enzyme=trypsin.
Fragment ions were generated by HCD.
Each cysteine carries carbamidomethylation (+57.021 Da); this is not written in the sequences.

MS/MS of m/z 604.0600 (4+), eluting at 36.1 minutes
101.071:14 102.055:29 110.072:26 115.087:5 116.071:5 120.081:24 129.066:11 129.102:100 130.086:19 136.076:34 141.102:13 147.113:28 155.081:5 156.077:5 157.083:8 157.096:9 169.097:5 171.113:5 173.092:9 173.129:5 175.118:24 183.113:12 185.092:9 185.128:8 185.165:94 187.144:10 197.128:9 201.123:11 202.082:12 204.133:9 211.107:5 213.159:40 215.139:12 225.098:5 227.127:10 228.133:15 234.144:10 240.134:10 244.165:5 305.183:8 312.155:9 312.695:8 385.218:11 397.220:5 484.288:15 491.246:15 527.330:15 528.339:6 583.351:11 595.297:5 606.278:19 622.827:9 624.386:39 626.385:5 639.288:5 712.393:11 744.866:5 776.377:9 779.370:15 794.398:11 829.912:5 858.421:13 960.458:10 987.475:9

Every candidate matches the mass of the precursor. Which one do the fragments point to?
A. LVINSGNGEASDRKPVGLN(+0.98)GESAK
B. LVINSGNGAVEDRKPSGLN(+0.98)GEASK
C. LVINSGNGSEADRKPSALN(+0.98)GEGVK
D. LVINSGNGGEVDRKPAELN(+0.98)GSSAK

Final answer: B, LVINSGNGAVEDRKPSGLN(+0.98)GEASK. b and y ion matches: 9 for A, 14 for B, 5 for C and 6 for D.

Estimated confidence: 90%
Identified fragments:
  102.06 imm(E)
  129.10 y(1)-18
  130.09 y(1)-17
  147.11 y(1)
  185.17 a(2)
  213.16 b(2)
  228.13 internal GAV
  234.14 y(2)
  305.18 y(3)
  491.25 y(5)
  606.28 y(6)
  622.83 y(12)^2
  744.87 y(14)^2
  776.38 y(8)
  794.40 y(15)^2
  829.91 y(16)^2
  858.42 y(17)^2
  960.46 y(10)
  987.48 y(20)^2